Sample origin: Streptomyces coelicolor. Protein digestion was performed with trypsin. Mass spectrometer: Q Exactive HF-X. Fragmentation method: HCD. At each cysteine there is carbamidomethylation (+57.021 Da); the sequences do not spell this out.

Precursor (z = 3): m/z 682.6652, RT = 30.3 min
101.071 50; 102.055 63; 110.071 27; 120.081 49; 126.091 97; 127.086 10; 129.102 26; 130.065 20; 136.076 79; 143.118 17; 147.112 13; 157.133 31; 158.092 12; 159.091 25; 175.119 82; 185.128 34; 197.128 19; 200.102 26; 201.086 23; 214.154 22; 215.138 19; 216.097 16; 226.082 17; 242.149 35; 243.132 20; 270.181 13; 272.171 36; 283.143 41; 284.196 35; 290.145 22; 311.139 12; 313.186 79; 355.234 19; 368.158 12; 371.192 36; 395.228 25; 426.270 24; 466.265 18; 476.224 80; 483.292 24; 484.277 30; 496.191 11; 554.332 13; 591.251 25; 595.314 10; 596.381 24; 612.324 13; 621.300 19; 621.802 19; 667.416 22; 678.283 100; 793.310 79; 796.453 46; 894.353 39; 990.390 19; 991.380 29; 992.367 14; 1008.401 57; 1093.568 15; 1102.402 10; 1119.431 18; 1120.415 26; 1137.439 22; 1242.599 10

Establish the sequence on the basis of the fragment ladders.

The 3+ precursor ion, m/z 682.6652, has neutral mass 2044.974 Da.

y-ion series, C-terminus onward, starting at 19.018 (water plus a proton):
y1 175.119: +156.101 = R
y2 290.145: +115.026 = D
y3 476.224: +186.079 = W
y4 591.251: +115.027 = D
y5 678.283: +87.032 = S
y6 793.310: +115.027 = D
y7 894.353: +101.043 = T
y8 1008.401: +114.048 = N
y9 1137.439: +129.038 = E
Last y -> MH+ (whole peptide): 908.54 = a stretch of undetermined residues

b series, read from the N-terminus, beginning at a proton (1.007):
b2 185.128: +184.121 = a gap that may be A + L/I (this step gives no order)
b3 313.186: +128.058 = Q
b4 426.270: +113.084 = L/I
b? 596.381: +170.111 = a gap that may be A + V, or G + L/I (this step gives no order)
b? 667.416: +71.035 = A
b? 796.453: +129.037 = E

Joining the ladders at b 796.453 and y 1137.439: 113.10 = L/I

Putting the steps together: (184.121 Da)QL(170.111 Da)AELENTDSDWDR. This is not a full sequence. Mass does not tell L from I, so L stands for either.

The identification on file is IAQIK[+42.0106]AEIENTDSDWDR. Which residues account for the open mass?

184.121 Da is IA, whose residues add up to 184.121.
170.111 Da is K[+42.0106], whose residues add up to 170.106.
The peptide's calculated mass is 2044.970 Da.

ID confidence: high
What each peak is:
101.071 imm Q
102.055 imm E
126.091 imm K(ac)-NH3
143.118 imm K(ac)
157.133 a(2)
158.092 y(1)-NH3
159.091 imm W
175.119 y(1)
185.128 b(2)
200.102 int. AQ
201.086 int. AE
214.154 int. QI-CO
215.138 int. EI-CO
216.097 int. NT
242.149 int. QI
243.132 int. EI
284.196 int. IK[+42.0106]
290.145 y(2)
313.186 b(3)
355.234 int. IK[+42.0106]A
371.192 int. K[+42.0106]AE
426.270 b(4)
476.224 y(3)
483.292 int. AQIK[+42.0106]
484.277 int. IK[+42.0106]AE
496.191 y(8)-NH3++
591.251 y(4)
596.381 b(5)
667.416 b(6)
678.283 y(5)
793.310 y(6)
796.453 b(7)
894.353 y(7)
990.390 y(8)-H2O
991.380 y(8)-NH3
1008.401 y(8)
1119.431 y(9)-H2O
1120.415 y(9)-NH3
1137.439 y(9)